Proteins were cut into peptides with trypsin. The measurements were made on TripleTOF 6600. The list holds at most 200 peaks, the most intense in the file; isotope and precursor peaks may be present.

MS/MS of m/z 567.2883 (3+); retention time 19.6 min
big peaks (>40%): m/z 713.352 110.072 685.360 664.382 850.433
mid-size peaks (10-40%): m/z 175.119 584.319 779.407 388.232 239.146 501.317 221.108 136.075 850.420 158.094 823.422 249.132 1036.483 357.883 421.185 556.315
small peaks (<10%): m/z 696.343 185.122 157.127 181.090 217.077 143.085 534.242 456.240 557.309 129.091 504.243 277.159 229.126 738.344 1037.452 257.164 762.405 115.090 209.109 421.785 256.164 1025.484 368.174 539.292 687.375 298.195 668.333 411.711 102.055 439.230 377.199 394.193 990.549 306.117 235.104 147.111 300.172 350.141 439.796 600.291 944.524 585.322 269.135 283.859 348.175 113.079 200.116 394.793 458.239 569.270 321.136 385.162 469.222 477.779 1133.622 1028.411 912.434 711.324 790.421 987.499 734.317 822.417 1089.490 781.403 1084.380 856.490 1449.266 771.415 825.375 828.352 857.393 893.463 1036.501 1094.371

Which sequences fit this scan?
VREAQEHADYIAAAR, secure

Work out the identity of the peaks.
y1+ +R at 175.12, y4+ +AAA at 388.23, y5+ +I at 501.32, y6+ +Y at 664.38, y7+ +D at 779.41, y8+ +A at 850.43, y9+ +H at 987.50, b5+ at 584.32, b6+ +E at 713.35, b7+ +H at 850.42, b9+ +AD at 1036.48, y1-NH3+ at 158.09, y2-NH3+ at 229.13, y3-NH3+ at 300.17, b2-NH3+ at 239.15, b4-NH3+ at 439.23, b6-NH3+ at 696.34, b6-H2O++ at 348.18, a6+ at 685.36, internal IAA at 256.16, imm E at 102.06, imm H at 110.07, imm Y at 136.08, b5+ isotope at 585.32

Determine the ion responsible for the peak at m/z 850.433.
The peak at m/z 850.433 is the ion y8+, which here means the last 8 residues (ADYIAAAR), charge 1+.

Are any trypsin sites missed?
It contains 1, located after R2.